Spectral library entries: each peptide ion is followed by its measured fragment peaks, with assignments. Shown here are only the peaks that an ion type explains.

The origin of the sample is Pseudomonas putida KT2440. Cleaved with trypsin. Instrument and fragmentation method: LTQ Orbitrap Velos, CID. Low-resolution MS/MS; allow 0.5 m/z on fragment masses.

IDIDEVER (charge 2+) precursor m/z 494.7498
<pre>
760.44 (100%) "y6"
647.35 (75%) "y5"
875.39 (30%) "y7"
229.26 (27%) "b2"
761.42 (27%) "y6 13C"
532.33 (24%) "y4"
403.40 (17%) "y3"
648.37 (12%) "y5 13C"
380.78 (11%) "y6^2"
876.44 (9%) "y7 13C"
457.36 (9%) "b4"
201.22 (9%) "a2"
304.35 (8%) "y2"
439.37 (6%) "b4-H2O"
342.39 (6%) "b3"
533.31 (5%) "y4 13C"
514.34 (4%) "y4-H2O"
586.30 (4%) "b5"
175.23 (4%) "y1"
404.41 (4%) "y3 13C"
685.41 (4%) "b6"
814.46 (3%) "b7"
568.36 (3%) "b5-H2O"
</pre>
ID confidence: confident, 99%

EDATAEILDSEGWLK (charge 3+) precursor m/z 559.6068
<pre>
834.43 (100%) "y7"
730.36 (95%) "b7"
503.31 (56%) "y4"
712.35 (50%) "b7-H2O"
719.40 (49%) "y6"
530.87 (45%) "y9^2"
617.29 (44%) "b6"
474.37 (43%) "y8^2"
766.04 (34%) "b14^2"
835.44 (33%) "y7 13C"
599.25 (31%) "b6-H2O"
632.39 (27%) "y5"
523.28 (26%) "b10^2"
422.32 (26%) "b8^2"
731.34 (22%) "b7 13C"
630.81 (18%) "y11^2"
504.29 (18%) "y4 13C"
446.36 (18%) "y3"
713.35 (17%) "b7-H2O 13C"
720.36 (16%) "y6 13C"
709.59 (15%) "b13^2"
417.66 (15%) "y7^2"
843.51 (13%) "b8"
947.56 (12%) "y8"
958.51 (12%) "b9"
757.04 (11%) "b14-H2O^2"
360.33 (10%) "y6^2"
616.39 (10%) "b12^2"
633.45 (9%) "y5 13C"
</pre>
ID confidence: fairly confident, 90%

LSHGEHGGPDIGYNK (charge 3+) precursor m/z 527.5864
<pre>
461.13 (100%) "y9^2 or y13^3"
490.11 (36%) "y14^3"
691.05 (29%) "y13^2"
494.39 (25%) "b10^2"
594.36 (25%) "y5"
622.49 (21%) "y12^2"
481.18 (20%) "y4"
734.65 (19%) "y14^2"
403.76 (11%) "y7^2"
661.42 (11%) "b6"
388.40 (11%) "b8^2"
718.44 (10%) "b7"
920.53 (8%) "y9"
806.40 (8%) "y7"
595.33 (7%) "y5 13C"
359.83 (6%) "b7^2"
482.33 (6%) "y4 13C"
709.39 (5%) "y6"
719.37 (5%) "b7 13C"
807.39 (5%) "y7 13C"
</pre>
ID confidence: confident, 99%

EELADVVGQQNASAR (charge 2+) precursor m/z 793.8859
<pre>
831.44 (100%) "y8"
930.49 (48%) "y9"
832.40 (29%) "y8 13C"
756.42 (23%) "b7"
931.49 (17%) "y9 13C"
540.20 (17%) "b5-H2O"
657.37 (14%) "b6"
646.37 (13%) "y6"
639.25 (12%) "b6-H2O"
1029.51 (11%) "y10"
738.41 (9%) "b7-H2O"
814.48 (9%) "y8-NH3"
1144.58 (8%) "y11"
518.29 (7%) "y5"
665.04 (7%) "y13^2"
354.29 (6%) "b3-H2O"
1145.59 (5%) "y11 13C"
728.45 (5%) "a7"
1030.53 (4%) "y10 13C"
647.36 (4%) "y6 13C"
1215.60 (4%) "y12"
658.37 (4%) "b6 13C"
1254.62 (4%) "b12"
333.32 (4%) "y3"
1069.59 (3%) "b10"
941.51 (3%) "b9"
558.29 (3%) "b5"
425.29 (3%) "b4-H2O"
372.34 (3%) "b3"
519.32 (2%) "y5 13C"
815.50 (2%) "y8-NH3 13C"
739.41 (2%) "b7-H2O 13C"
942.63 (2%) "b9 13C"
1216.69 (2%) "y12 13C"
1236.68 (2%) "b12-H2O"
404.39 (2%) "y4"
</pre>
ID confidence: confident, 99%